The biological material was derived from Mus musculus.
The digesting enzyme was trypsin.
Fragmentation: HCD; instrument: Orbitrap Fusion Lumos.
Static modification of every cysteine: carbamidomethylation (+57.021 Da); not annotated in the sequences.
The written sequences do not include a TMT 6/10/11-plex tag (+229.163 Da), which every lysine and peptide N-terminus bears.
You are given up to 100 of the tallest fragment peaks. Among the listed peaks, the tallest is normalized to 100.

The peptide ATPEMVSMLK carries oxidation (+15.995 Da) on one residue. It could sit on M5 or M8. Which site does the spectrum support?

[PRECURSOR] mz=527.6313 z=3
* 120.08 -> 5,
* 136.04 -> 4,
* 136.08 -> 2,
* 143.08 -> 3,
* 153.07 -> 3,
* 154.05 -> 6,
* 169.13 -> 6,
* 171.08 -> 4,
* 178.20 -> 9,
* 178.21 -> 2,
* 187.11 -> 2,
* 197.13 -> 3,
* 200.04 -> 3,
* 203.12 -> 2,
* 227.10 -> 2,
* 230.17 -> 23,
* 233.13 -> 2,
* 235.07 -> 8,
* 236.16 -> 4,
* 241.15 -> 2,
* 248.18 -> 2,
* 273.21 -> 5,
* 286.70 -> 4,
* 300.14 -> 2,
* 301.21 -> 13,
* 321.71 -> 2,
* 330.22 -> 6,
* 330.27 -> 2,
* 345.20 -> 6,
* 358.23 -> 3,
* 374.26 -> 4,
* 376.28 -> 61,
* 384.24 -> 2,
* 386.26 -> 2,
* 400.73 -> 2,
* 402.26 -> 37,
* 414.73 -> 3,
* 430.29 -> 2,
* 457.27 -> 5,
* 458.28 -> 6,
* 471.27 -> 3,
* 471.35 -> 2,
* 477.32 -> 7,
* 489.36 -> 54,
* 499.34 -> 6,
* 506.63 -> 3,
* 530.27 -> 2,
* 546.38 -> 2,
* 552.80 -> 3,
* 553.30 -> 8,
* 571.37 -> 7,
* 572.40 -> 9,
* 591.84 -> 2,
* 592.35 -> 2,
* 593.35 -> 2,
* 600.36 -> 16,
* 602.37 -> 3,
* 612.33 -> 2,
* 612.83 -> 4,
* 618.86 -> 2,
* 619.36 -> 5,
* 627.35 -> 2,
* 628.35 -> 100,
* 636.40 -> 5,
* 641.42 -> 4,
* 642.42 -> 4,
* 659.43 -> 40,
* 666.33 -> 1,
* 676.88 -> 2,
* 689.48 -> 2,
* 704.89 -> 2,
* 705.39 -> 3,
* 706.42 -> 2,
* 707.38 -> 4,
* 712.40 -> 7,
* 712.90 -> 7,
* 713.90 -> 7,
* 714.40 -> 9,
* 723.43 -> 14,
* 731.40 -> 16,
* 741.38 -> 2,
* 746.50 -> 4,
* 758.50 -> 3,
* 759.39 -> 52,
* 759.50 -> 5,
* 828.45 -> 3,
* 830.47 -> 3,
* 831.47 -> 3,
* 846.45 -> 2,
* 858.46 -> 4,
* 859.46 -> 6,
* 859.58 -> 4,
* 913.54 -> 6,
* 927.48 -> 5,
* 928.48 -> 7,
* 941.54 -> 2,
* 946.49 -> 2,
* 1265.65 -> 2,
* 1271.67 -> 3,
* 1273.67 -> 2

site: M8 | peptide: ATPEMVSM[Oxidation]LK. The signal assigned to y3 at 636.40, y4 at 723.43 and b5 at 759.39 is compatible with M8 and not with M5.

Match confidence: 99%
Peak labels: 376.28 -> y1 | 489.36 -> y2 | 636.40 -> y3 | 723.43 -> y4 | 301.21 -> b1 | 402.26 -> b2 | 628.35 -> b4 | 759.39 -> b5 | 858.46 -> b6 | 471.35 -> y2-H2O | 572.40 -> y3-CH4SO | 619.36 -> y3-NH3 | 659.43 -> y4-CH4SO | 758.50 -> y5-CH4SO | 384.24 -> b2-H2O | 741.38 -> b5-H2O | 927.48 -> b7-H2O | 273.21 -> a1 | 374.26 -> a2 | 600.36 -> a4 | 731.40 -> a5 | 830.47 -> a6 | 187.11 -> int(VS) | 227.10 -> int(PE) | 235.07 -> int(SM[Oxidation]) | 230.17 -> intact tag | 831.47 -> a6 iso1